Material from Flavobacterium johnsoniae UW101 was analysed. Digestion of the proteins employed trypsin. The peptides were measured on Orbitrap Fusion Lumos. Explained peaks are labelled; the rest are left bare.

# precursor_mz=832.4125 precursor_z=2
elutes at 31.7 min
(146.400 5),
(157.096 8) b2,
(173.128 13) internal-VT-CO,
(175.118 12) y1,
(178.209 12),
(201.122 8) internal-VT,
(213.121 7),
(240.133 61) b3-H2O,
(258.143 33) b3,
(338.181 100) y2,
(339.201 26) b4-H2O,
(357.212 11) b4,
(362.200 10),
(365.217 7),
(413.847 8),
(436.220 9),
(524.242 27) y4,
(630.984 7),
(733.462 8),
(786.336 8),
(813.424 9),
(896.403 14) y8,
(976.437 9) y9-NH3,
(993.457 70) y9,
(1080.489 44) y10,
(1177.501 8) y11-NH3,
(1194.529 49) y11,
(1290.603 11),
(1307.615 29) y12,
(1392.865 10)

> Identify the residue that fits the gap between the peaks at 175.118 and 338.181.
The interval measures 163.063 and matches tyrosine (Y), residue mass 163.063.

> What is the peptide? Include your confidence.
GVTVLNSPGTVDADYR (prob. 0.99)